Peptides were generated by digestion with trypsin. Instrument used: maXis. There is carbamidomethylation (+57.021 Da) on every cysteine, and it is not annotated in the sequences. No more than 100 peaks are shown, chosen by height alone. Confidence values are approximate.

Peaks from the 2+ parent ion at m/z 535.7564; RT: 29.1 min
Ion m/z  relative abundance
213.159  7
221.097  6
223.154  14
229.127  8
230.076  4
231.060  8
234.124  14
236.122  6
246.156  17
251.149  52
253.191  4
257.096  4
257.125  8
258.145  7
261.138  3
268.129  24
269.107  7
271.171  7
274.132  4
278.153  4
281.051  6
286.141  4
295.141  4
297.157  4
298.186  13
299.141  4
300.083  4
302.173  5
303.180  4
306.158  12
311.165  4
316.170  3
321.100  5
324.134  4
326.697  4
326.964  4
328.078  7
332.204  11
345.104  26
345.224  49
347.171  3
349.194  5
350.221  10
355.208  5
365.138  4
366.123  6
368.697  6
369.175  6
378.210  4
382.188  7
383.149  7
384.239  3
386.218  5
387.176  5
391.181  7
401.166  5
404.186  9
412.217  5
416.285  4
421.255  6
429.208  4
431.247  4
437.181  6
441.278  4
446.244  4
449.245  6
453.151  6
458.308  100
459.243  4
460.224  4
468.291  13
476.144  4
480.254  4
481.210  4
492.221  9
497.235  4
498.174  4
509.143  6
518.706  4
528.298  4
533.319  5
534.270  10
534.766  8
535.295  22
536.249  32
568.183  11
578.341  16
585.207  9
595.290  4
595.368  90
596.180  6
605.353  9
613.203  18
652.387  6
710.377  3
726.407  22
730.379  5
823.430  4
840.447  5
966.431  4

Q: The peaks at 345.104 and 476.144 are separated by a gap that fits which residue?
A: Difference 131.040, in line with methionine (M) (residue mass 131.040).

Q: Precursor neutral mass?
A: 1069.498 Da, from (m/z − 1.00728) × 2.

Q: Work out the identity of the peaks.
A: 246.156 y2 +AR, 345.224 y3 +V, 458.308 y4 +L, 595.368 y5 +H, 298.186 y5^2, 726.407 y6 +M, 840.447 y7 +N, 231.060 b2 +DD, 345.104 b3 +N, 476.144 b4 +M, 613.203 b5 +H, 229.127 y2-NH3, 441.278 y4-NH3, 578.341 y5-NH3, 823.430 y7-NH3, 412.217 y7-NH3^2, 328.078 b3-NH3, 596.180 b5-NH3, 585.207 a5, 213.159 internal-LV, 223.154 internal-HL-CO, 230.076 internal-DN, 251.149 internal-HL, 269.107 internal-MH, 350.221 internal-HLV, 382.188 internal-MHL, 383.149 internal-NMH, 421.255 internal-HLVA, 498.174 internal-DNMH

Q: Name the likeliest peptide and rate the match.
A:
  DDNMHLVAR	99%

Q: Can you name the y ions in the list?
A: y2, y3, y4, y5, y6 and y7.

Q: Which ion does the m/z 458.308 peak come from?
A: The signal at m/z 458.308 is annotated y4: the last 4 residues (LVAR), charge 1+.

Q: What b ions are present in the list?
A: b2, b3, b4 and b5.

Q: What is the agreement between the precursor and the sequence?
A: Calc. m/z 535.7560, error +0.7 ppm.